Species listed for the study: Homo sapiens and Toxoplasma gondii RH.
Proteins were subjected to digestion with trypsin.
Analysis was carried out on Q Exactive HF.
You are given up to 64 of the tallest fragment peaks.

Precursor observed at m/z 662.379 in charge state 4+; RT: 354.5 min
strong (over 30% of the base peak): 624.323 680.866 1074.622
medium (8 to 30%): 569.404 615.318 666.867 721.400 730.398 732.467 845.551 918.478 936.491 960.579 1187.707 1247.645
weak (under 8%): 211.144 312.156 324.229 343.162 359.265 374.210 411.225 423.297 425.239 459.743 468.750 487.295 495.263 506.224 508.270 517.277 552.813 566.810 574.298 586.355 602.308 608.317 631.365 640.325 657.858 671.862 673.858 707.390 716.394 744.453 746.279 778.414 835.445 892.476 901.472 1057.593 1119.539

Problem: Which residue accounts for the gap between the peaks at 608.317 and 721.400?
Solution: The gap comes to 113.083. The residue that fits is leucine or isoleucine (L/I), residue mass 113.084.

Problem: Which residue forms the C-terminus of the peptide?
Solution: It is lysine (K).

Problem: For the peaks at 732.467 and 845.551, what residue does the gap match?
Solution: The spacing of 113.084 matches leucine or isoleucine (L/I), whose residue mass is 113.084.

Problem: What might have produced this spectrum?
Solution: KGVGEHIGGTPVDLVLNDLYPLIVK [very strong, 99%]

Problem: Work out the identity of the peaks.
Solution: 624.32 (b(13)++); 680.87 (b(14)++); 1074.62 (y(9)); 936.49 (b(10)); 569.40 (y(5)); 732.47 (y(6)); 1247.65 (b(13)); 615.32 (b(13)-H2O++); 960.58 (y(8)); 1187.71 (y(10)); 730.40 (b(15)++); 845.55 (y(7)); 918.48 (b(10)-H2O); 721.40 (b(7)); 468.75 (b(10)++); 671.86 (b(14)-H2O++); 566.81 (b(12)++); 312.16 (int(PVD)); 901.47 (b(18)++); 608.32 (b(6)); 343.16 (int(LND)); 1057.59 (y(9)-NH3); 892.48 (b(18)-H2O++); 459.74 (b(10)-H2O++); 324.23 (int(PLI)); 508.27 (b(11)-H2O++); 835.45 (b(9)); 423.30 (int(PLIV)); 517.28 (b(11)++); 487.30 (int(LYPL)); 359.27 (y(3)); 211.14 (int(PL)); 374.21 (int(LYP)); 506.22 (int(NDLY)); 425.24 (int(PVDL))

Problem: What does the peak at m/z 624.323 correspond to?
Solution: m/z 624.323 is b(13)++: the first 13 residues (KGVGEHIGGTPVD), charge 2+.

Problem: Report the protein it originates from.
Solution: Dense granule protein DG32 (BN1205_054660, B9Q183, Toxoplasma gondii), residues 40 to 64.

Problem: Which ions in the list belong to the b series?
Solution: b6, b7, b9, b10, b11, b12, b13, b14, b15 and b18.